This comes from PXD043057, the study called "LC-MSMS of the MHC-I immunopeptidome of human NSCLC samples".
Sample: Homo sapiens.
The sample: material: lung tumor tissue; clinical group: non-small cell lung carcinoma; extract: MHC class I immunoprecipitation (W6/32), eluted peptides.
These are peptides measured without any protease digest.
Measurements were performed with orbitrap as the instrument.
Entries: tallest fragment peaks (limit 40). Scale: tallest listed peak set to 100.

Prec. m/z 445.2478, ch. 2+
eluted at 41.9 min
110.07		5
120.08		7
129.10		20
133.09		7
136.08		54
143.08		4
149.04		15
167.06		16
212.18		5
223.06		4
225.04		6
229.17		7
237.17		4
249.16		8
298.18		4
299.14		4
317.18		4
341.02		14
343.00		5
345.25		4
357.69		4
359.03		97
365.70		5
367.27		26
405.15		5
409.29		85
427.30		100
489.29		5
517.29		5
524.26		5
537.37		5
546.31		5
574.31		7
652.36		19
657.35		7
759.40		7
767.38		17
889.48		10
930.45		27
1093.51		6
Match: ITEELATL
Posterior probability: 90%
Theoretical neutral mass: 888.4804 Da; Error: +0.7 ppm; Share of listed intensity explained: 3%; Protein match: Cytoplasmic dynein 2 heavy chain 1 (DYNC2H1, Q8NCM8); Position in protein: 3193-3200; Residues whose order the peaks leave open: I1-E3, E4-A6, T7-L8
Ions assigned: y5 (546.31), b6 (657.35), precursor (889.48)